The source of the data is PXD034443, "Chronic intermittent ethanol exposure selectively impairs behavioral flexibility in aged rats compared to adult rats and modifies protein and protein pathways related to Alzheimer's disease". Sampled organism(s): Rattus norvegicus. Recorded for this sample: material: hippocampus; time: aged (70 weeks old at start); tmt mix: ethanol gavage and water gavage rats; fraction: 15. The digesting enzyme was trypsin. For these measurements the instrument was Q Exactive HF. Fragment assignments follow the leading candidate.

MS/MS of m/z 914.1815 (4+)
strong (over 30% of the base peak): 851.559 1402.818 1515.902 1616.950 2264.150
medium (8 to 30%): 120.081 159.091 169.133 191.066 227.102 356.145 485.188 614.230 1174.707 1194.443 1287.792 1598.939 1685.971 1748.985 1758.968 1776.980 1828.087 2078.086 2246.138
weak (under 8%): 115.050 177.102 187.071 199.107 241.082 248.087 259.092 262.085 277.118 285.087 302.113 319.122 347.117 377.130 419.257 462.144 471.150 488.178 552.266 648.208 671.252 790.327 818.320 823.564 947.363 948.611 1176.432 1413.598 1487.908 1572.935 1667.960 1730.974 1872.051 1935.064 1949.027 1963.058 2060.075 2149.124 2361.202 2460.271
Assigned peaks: 191.066 -> y2; 248.087 -> y3; 377.130 -> y4; 1194.443 -> y11; 419.257 -> b1; 851.559 -> b2; 948.611 -> b3; 1174.707 -> b5; 1287.792 -> b6; 1402.818 -> b7; 1515.902 -> b8; 1616.950 -> b9; 1776.980 -> b10; 1963.058 -> b11; 2078.086 -> b12; 2149.124 -> b13; 2264.150 -> b14; 2361.202 -> b15; 2460.271 -> b16; 1176.432 -> y11-18; 1598.939 -> b9-18; 1758.968 -> b10-18; 2060.075 -> b12-18; 2246.138 -> b14-18; 823.564 -> a2; 1487.908 -> a8; 1748.985 -> a10; 1935.064 -> a11; 115.050 -> int GG; 187.071 -> int DA; 199.107 -> int PE-28; 227.102 -> int PE; 241.082 -> int EE-18; 259.092 -> int EE; 262.085 -> int TC[Carbamidomethyl]; 277.118 -> int FE; 302.113 -> int WD; 319.122 -> int C[Carbamidomethyl]W-28; 347.117 -> int C[Carbamidomethyl]W; 356.145 -> int PEE; 462.144 -> int C[Carbamidomethyl]WD; 485.188 -> int PEEE; 488.178 -> int WDAD; 552.266 -> int PPEID; 614.230 -> int PEEEE; 671.252 -> int PEEEEG; 120.081 -> imm F; 159.091 -> imm W
Sequence: [TMTpro]-NK[TMTpro]PPEIDITC[Carbamidomethyl]WDADPVPEEEEGFEGGD (confident)
Mods: a TMTpro tag on the N-terminus, a TMTpro tag on K2 and carbamidomethylation on C10 | Molecular formula: C147[13C]14H239N33[15N]4O57S | Matched intensity: 87% | Cleavages seen: 18 of 26 | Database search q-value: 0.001 | From protein: Drebrin (Dbn1, Q07266) | Species: Rattus norvegicus